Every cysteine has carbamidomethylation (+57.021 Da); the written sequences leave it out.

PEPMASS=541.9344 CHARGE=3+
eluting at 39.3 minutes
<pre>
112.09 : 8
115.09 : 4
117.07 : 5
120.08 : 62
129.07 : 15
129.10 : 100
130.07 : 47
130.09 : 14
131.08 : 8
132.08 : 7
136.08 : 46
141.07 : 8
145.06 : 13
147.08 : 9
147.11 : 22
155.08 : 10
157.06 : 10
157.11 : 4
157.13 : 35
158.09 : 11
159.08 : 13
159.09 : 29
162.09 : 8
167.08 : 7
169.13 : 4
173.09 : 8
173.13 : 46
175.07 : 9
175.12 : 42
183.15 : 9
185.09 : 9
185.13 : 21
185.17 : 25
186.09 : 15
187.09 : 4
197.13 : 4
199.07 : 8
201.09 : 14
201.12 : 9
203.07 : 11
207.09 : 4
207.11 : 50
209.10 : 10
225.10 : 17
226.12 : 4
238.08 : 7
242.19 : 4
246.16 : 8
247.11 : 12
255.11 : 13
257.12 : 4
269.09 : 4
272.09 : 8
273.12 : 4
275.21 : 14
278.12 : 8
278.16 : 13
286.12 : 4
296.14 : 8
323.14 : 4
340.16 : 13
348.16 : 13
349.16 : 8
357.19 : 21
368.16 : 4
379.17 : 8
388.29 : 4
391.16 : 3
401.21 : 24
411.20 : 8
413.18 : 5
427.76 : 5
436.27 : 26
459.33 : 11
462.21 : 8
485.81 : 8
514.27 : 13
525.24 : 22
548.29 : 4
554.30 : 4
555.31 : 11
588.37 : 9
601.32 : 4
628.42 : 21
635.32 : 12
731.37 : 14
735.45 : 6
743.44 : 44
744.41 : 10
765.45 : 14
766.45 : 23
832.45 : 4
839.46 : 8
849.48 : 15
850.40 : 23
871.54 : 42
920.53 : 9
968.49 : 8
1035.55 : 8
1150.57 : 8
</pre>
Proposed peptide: IASSDDDANFEALKK
Conf.: near certain, 99%
Formula: C69H110N18O27; Mass error: +1.6 ppm; From protein: Heat shock protein, putative (BN1205_076550, A0A0F7V187); Location: 148-162; Neutral mass: 1622.781 Da; Residues the ladder does not order: I1-A2, S3-D5
Annotation: imm. F (120.08), y1-H2O (129.10), y1-NH3 (130.09), y1 (147.11), a2 (157.13), b2 (185.13), y2 (275.21), y3 (388.29), y4 (459.33), y5 (588.37), y6 (735.45), y7-NH3 (832.45), y7 (849.48), y8 (920.53), y9 (1035.55), y10 (1150.57)

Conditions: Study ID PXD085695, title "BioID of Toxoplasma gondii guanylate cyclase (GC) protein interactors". Origin (species): Toxoplasma gondii RH. Experimental condition: strain: RH; material: tachyzoites (purified from human foreskin fibroblasts); treatment: biotin 160 µM; time: 18 h; medium: D10 medium on human foreskin fibroblasts; extract: streptavidin pull-down of biotinylated proteins, on-bead trypsin digest. Proteins were subjected to digestion with trypsin. Data were collected on Q Exactive.